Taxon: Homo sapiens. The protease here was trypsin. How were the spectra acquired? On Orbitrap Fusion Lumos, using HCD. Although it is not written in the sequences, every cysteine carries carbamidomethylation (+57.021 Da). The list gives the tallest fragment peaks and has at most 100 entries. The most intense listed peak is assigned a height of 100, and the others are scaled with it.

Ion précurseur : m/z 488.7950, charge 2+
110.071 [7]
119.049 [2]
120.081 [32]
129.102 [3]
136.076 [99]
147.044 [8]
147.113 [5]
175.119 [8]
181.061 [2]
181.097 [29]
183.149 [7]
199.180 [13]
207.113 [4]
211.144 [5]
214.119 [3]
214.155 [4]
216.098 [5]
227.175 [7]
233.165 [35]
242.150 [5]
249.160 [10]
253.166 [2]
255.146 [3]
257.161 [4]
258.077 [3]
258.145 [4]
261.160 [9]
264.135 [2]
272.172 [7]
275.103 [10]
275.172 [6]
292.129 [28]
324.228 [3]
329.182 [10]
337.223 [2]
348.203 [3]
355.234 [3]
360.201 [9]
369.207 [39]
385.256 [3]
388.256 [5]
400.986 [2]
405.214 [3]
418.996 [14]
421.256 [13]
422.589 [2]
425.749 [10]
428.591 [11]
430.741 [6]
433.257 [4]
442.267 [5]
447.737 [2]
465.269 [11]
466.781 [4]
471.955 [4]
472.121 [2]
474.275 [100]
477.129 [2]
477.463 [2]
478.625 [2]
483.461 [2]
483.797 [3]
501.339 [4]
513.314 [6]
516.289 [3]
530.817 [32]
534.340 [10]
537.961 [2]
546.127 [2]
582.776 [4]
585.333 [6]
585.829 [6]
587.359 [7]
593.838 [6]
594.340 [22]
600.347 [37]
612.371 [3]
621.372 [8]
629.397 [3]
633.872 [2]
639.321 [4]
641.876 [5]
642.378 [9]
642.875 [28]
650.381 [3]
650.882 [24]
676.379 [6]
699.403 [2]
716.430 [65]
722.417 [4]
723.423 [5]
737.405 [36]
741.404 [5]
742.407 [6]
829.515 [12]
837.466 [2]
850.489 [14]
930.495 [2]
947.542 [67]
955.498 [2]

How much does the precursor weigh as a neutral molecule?
975.575 Da [(m/z − 1.00728) × 2].

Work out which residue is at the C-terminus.
That is lysine (K).

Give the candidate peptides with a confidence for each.
FLSQLIQK, probability 99%

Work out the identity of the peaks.
716.430: y6, 233.165: a2, 120.081: imm. F, 829.515: y7, 261.160: b2, 275.172: y2, 388.256: y3, 147.113: y1, 258.145: y2-NH3, 257.161: y2-H2O, 501.339: y4, 129.102: y1-H2O, 612.371: y5-NH3, 629.397: y5, 699.403: y6-NH3
Likely also present: YQILPLHSQIPR, 3+, precursor 488.95. Ions: 175.119: y1, 272.172: y2, 292.129: b2, 385.256: y3, 405.214: b3, 513.314: y4, 600.347: y5, 737.405: y6, 850.489: y7, 947.542: y8